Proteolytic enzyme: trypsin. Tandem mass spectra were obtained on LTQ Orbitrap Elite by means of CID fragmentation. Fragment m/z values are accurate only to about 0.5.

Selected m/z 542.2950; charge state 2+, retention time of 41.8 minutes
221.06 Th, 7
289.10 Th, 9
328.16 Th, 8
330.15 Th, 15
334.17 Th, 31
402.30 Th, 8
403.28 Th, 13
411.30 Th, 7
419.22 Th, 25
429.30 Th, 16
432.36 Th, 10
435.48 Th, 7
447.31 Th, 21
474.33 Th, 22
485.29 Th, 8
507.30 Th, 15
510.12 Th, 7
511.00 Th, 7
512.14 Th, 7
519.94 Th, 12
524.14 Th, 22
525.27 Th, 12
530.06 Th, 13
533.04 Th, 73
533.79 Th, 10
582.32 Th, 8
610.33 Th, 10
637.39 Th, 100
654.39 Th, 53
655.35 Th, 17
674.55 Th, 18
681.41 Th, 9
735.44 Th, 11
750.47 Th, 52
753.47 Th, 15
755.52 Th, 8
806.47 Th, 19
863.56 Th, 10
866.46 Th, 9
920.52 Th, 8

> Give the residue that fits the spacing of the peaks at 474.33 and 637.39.
The gap comes to 163.06. The residue that fits is tyrosine (Y), residue mass 163.06.

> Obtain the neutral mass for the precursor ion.
Using (m/z − 1.00728) × 2, the mass is 1082.575 Da.

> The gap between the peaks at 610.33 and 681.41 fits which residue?
Gap of 71.08 observed, consistent with residue mass 71.04 for alanine (A).

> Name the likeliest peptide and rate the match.
1. YGLIYAGAQK (firm, 99%)

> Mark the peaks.
* 403.28 = y(4)
* 474.33 = y(5)
* 637.39 = y(6)
* 750.47 = y(7)
* 863.56 = y(8)
* 432.36 = y(8) 2+
* 221.06 = b(2)
* 334.17 = b(3)
* 447.31 = b(4)
* 610.33 = b(5)
* 681.41 = b(6)
* 328.16 = y(3)-H2O
* 429.30 = b(4)-H2O
* 419.22 = a(4)
* 582.32 = a(5)
* 533.04 = p-H2O 2+

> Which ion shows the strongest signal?
The peak at m/z 637.39 comes from y(6), that is, the last 6 residues (YAGAQK), charge 1+.

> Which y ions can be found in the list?
y4, y5, y6, y7 and y8.